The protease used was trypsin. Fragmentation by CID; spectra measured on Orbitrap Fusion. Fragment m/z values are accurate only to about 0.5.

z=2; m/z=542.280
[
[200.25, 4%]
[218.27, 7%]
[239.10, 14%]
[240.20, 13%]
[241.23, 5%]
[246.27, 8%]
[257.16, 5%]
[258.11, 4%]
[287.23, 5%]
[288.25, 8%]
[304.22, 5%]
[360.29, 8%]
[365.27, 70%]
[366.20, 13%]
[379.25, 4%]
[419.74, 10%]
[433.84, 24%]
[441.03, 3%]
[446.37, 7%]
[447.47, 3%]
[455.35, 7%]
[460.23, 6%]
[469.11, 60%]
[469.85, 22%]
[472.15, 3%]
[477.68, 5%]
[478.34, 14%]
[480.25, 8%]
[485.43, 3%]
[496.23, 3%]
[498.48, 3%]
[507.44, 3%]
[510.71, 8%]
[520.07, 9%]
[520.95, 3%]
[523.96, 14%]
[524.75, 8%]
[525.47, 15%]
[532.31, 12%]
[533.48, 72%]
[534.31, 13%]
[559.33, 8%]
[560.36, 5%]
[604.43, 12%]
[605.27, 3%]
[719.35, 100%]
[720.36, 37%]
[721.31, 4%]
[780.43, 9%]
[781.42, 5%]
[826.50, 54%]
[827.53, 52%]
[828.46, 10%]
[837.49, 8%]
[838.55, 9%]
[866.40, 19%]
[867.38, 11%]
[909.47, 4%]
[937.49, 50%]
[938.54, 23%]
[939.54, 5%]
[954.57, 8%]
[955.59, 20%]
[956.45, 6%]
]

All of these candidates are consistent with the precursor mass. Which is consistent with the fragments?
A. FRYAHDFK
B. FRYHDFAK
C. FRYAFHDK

Option: B; peptide: FRYHDFAK. Matches (b and y ions) = 4 for A, 13 for B and 4 for C.

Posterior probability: 98%
Peak assignments:
y2+: 218.27
y3+: 365.27
y4+: 480.25
y6+: 780.43
b2+: 304.22
b4+: 604.43
b5+: 719.35
b6+: 866.40
b6++: 433.84
b7+: 937.49
y2-H2O+: 200.25
b2-NH3+: 287.23
a7+: 909.47
y7++ or b7++: 469.11
precursor-H2O++: 533.48
y3+ 13C: 366.20
b4+ 13C: 605.27
b5+ 13C: 720.36
y6+ 13C: 781.42
b6+ 13C: 867.38
b7+ 13C: 938.54